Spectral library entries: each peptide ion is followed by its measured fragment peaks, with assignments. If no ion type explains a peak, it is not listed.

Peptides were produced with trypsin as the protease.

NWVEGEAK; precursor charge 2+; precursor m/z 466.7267
102.055 104 immonium E
147.110 309 y1
159.090 366 immonium W
218.150 408 y2
229.118 99 internal VE
273.135 747 a2
286.142 47 internal VEG
301.128 173 b2
316.113 52 internal EGE
329.184 58 y3-H2O
404.214 336 y4
415.184 72 internal VEGE
515.246 198 y5-H2O
533.257 614 y5
632.325 999 y6
801.380 105 y7-NH3
818.405 83 y7
Probability correct: 0.99

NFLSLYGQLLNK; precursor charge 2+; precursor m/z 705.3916
101.071 21 immonium Q
120.081 240 immonium F
136.076 34 immonium Y
147.113 57 y1
173.129 29 internal LS-CO
186.088 40 internal GQ
201.123 63 internal LS
234.124 999 a2
262.119 531 b2
299.172 92 internal GQL
349.150 96 internal YGQ
375.202 394 b3
412.256 35 internal GQLL
444.224 162 b4-H2O
462.236 135 b4
487.325 143 y4
557.307 53 b5-H2O
575.319 79 b5
615.378 47 y5
672.406 381 y6
818.441 36 y7-NH3
835.467 501 y7
948.552 235 y8
1018.564 59 y9-NH3
1035.583 729 y9
1130.648 53 y10-H2O
1148.665 383 y10
Probability correct: 0.99